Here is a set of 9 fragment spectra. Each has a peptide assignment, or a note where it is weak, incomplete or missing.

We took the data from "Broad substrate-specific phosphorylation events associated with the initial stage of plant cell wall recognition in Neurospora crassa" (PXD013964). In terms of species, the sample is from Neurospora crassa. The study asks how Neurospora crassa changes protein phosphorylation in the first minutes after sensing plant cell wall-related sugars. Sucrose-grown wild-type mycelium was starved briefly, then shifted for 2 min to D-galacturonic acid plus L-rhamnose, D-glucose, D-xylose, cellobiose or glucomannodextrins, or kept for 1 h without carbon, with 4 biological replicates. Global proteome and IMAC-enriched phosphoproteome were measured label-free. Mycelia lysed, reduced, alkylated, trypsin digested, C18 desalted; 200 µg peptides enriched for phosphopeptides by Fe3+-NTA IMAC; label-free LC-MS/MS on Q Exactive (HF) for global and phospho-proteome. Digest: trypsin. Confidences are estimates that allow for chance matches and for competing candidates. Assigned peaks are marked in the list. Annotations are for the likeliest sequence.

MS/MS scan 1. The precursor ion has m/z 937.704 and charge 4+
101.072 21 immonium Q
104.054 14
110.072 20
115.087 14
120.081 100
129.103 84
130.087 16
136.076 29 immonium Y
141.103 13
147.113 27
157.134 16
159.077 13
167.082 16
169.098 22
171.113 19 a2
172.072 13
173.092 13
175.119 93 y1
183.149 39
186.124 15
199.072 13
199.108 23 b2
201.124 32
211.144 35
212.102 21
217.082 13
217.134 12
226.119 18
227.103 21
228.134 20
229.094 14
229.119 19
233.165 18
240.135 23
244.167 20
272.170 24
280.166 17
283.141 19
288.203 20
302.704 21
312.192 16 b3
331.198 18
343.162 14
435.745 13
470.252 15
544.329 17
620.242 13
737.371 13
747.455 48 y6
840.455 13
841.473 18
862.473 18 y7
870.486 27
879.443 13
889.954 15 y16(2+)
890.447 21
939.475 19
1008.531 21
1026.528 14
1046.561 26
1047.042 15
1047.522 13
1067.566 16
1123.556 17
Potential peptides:
1. TPIVEDYSAGNINDITS[+79.9663]PLSLASTTQDDPAYLKR as its M+2 isotope (0.15)
2. TPIVEDY[+79.9663]SAGNINDITSPLSLASTTQDDPAYLKR as its M+2 isotope (0.10)
3. TPIVEDYS[+79.9663]AGNINDITSPLSLASTTQDDPAYLKR as its M+2 isotope (0.05)
Localization is not certain.

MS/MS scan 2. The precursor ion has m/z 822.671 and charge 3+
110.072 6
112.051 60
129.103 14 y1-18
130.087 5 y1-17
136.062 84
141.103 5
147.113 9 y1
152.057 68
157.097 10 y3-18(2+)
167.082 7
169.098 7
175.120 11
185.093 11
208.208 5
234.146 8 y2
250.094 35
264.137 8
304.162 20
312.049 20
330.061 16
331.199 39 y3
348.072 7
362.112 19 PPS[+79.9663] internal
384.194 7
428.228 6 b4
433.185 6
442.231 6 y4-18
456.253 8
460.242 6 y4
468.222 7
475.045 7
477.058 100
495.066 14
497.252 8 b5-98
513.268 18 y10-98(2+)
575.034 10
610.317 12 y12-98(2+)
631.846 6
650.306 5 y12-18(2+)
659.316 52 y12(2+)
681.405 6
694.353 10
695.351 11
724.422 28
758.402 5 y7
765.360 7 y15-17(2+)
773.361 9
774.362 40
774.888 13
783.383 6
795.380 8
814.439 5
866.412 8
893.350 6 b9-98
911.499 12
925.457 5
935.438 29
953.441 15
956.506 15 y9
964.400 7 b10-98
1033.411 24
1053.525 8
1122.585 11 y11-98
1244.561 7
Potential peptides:
1. ARAES[+79.9663]SAS[+79.9663]AASPPS[+79.9663]PTVAQEPSK (0.25)
2. ARAES[+79.9663]S[+79.9663]ASAASPPS[+79.9663]PTVAQEPSK (0.20)
3. ARAESS[+79.9663]AS[+79.9663]AASPPS[+79.9663]PTVAQEPSK (0.15)
4. ARAES[+79.9663]SASAAS[+79.9663]PPS[+79.9663]PTVAQEPSK (0.15)
Localization is not certain.

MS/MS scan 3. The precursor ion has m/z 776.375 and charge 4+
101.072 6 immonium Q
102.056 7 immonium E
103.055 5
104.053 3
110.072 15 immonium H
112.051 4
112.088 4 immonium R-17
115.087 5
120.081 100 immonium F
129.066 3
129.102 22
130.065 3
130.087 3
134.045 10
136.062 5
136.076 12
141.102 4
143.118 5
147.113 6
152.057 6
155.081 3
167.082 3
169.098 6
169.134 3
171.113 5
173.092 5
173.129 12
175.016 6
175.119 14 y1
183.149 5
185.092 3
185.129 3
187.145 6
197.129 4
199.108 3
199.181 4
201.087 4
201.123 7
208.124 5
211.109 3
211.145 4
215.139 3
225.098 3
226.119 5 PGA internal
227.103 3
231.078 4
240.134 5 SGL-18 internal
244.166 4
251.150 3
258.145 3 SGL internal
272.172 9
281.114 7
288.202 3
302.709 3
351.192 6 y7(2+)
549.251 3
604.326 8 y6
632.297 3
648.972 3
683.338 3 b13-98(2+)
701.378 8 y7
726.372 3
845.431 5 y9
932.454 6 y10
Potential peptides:
1. S[+79.9663]RAESTVSGQRHSISFTSGLSGSPPGAGFR as its M+2 isotope (0.15)
2. SRAESTVSGQRHS[+79.9663]ISFTSGLSGSPPGAGFR as its M+2 isotope (0.15)
3. SRAESTVS[+79.9663]GQRHSISFTSGLSGSPPGAGFR as its M+2 isotope (0.10)
Localization is not certain.

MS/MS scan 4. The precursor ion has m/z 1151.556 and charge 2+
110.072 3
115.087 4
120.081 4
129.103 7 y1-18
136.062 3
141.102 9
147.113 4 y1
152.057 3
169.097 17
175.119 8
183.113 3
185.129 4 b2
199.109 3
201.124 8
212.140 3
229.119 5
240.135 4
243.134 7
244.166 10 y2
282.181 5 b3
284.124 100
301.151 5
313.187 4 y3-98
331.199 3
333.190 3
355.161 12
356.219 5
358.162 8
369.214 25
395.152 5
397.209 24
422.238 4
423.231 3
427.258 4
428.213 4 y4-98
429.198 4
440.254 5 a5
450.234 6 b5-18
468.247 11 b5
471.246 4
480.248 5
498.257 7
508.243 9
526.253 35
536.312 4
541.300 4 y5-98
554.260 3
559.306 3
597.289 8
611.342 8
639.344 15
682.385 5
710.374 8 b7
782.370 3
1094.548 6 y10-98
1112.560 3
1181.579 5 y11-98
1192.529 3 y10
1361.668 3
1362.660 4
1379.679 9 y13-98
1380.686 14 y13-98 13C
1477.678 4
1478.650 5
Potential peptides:
1. IAPADIELPTSPENNVLDS[+79.9663]PK as its M+2 isotope (0.55)
2. IAPADIELPTS[+79.9663]PENNVLDSPK as its M+2 isotope (0.40)
Localization is not certain.
From protein: Involucrin repeat protein (NCU02793, V5IRA6)
Location: 6909-6929
Organism: Neurospora crassa

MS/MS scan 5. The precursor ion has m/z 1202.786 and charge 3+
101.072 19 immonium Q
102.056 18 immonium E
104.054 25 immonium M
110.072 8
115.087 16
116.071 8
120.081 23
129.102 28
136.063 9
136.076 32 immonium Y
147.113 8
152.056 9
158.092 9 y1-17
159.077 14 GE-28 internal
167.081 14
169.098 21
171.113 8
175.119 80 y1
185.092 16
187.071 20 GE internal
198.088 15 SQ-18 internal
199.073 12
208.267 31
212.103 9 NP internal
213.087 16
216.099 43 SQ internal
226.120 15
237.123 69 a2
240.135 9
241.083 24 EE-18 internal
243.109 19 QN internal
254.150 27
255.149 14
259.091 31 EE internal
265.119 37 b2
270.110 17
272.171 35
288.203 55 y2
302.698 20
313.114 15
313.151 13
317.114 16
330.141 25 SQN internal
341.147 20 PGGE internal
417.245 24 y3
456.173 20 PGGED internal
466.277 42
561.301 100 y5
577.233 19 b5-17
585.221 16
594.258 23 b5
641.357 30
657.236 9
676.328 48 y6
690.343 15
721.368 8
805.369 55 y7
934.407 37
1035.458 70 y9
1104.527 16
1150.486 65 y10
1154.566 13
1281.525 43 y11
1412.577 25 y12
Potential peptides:
1. TYSQNPGGEDEMMT[+79.9663]EGEEEMMDTEEDGSELR (0.80)
2. TYS[+79.9663]QNPGGEDEMMTEGEEEMMDTEEDGSELR (0.10)
Localization is not certain.
From protein: Ran-binding protein (NCU01409, Q7S7G6)
Location: 556-586
Organism: Neurospora crassa

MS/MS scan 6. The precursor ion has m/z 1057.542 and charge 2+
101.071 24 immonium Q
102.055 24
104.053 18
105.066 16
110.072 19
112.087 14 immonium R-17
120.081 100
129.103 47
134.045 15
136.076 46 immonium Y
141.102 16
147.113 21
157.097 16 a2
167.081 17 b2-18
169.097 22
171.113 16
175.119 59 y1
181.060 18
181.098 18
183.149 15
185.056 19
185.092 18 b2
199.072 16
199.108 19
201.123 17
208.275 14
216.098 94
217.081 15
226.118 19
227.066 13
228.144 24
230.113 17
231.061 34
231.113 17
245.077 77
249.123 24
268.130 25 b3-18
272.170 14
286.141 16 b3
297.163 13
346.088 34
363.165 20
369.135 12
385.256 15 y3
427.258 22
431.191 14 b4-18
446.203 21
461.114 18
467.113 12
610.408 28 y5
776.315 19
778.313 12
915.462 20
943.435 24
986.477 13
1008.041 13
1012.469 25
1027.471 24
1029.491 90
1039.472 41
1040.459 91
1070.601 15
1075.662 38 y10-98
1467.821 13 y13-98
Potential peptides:
1. SPTYVTQYPSVLS[+79.9663]PKPLR as its M+1 isotope (0.40)

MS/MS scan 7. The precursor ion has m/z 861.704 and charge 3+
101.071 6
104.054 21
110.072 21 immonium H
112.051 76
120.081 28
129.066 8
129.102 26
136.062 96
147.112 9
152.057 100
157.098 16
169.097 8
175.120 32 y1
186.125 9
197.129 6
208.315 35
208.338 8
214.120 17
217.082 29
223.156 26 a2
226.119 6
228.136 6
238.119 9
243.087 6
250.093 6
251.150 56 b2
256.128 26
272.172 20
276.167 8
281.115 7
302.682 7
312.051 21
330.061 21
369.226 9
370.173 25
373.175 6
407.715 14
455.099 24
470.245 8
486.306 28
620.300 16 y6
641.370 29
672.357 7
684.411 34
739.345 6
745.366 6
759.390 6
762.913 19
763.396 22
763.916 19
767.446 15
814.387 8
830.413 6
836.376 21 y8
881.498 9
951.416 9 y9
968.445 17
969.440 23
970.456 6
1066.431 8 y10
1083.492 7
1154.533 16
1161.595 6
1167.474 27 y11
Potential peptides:
1. HLPATSSS[+79.9663]PPSSSVTDDSETSGAER as its M+1 isotope (0.50)
2. HLPATSS[+79.9663]SPPSSSVTDDSETSGAER as its M+1 isotope (0.10)
3. HLPATS[+79.9663]SSPPSSSVTDDSETSGAER as its M+1 isotope (0.05)
4. HLPAT[+79.9663]SSSPPSSSVTDDSETSGAER as its M+1 isotope (0.05)
Localization is not certain.

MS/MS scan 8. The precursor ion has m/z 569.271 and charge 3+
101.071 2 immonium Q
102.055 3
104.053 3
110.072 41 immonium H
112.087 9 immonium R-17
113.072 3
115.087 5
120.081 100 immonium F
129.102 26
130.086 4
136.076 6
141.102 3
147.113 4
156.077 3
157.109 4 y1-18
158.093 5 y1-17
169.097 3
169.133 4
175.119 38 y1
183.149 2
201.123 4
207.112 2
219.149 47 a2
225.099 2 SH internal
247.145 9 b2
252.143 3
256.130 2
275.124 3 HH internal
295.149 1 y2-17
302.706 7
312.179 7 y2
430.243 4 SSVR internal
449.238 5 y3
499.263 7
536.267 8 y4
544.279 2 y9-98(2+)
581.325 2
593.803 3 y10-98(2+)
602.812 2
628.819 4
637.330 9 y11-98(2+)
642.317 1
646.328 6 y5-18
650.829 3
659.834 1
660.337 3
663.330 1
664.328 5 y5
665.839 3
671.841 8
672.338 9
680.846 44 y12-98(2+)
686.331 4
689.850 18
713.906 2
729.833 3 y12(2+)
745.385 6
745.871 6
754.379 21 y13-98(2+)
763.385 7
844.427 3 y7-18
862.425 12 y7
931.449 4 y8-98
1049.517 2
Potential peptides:
1. VFSSVRS[+79.9663]PTQSHHR as its M+1 isotope (0.95)
Modifications: phosphorylation on S7
Calculated monoisotopic mass: 1703.7893 Da
Bonds covered: 7 of 13
From protein: Transcription factor BYE1 (NCU05943, Q7S2D5)
Location: 430-443
Organism: Neurospora crassa

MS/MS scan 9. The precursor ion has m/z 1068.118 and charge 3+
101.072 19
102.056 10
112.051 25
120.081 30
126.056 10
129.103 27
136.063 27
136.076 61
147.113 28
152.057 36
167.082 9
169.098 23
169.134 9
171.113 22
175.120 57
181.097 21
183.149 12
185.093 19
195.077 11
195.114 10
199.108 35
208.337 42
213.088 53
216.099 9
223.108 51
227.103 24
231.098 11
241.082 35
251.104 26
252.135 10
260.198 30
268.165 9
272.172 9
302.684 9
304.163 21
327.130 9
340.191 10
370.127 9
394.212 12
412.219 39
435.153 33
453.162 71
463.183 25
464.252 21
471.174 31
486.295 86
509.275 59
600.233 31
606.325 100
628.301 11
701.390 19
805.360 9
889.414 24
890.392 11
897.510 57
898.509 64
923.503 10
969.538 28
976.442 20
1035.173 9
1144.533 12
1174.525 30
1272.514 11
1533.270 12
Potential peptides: no peptide assigned